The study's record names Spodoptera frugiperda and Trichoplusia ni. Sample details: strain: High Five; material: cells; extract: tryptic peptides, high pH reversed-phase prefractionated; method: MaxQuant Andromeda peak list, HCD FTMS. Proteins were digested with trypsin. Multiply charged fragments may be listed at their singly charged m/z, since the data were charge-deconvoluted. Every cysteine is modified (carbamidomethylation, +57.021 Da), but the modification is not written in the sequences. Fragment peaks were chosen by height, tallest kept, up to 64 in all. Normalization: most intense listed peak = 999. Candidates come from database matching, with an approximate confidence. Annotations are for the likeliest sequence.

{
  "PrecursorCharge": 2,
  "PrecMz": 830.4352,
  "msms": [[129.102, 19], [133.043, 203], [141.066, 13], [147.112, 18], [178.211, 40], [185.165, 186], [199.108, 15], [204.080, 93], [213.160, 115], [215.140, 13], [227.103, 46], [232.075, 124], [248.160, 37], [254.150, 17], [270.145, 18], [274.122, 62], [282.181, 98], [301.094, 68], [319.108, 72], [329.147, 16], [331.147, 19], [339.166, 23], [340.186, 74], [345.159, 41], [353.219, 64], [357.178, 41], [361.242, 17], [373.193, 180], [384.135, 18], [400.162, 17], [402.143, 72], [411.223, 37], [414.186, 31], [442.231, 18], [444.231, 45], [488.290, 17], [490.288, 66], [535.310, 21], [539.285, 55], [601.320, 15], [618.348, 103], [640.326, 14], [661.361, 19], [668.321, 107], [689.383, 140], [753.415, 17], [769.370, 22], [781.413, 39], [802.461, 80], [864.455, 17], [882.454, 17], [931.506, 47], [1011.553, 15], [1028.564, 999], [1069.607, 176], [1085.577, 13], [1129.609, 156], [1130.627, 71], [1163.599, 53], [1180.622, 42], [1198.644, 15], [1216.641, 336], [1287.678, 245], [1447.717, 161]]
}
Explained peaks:
147.112,y1
248.160,y2
361.242,y3
490.288,y4
618.348,y5
689.383,y6
802.461,y7
931.506,y8
1028.564,y9
1129.609,y10
1216.641,y11
1287.678,y12
1447.717,y13
213.160,b2
373.193,b3
444.231,b4
129.102,y1-H2O
601.320,y5-NH3
1198.644,y11-H2O
185.165,a2
199.108,internal-TP
204.080,internal-CA-CO
215.140,internal-LT
227.103,internal-PE
232.075,internal-CA
274.122,internal-LC
301.094,internal-CAS-H2O
319.108,internal-CAS
329.147,internal-AQE
340.186,internal-PEL
345.159,internal-LCA
357.178,internal-ASTP
411.223,internal-PELA
442.231,internal-ELAQ
539.285,internal-PELAQ
668.321,internal-PELAQE
133.043,immonium C(cam)
Best hit: VLCASTPELAQELTK
How sure: firm, 99%
PTMs: only the fixed ones | Theoretical neutral mass: 1658.8549 Da | Intensity explained: 81% | Bonds covered: 13 of 14 | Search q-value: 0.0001 | Protein: Inositol-1-monophosphatase (LOC113492218, A0A7E5VAT8) | Residues: 248-262 | Observed mass: 1658.856 Da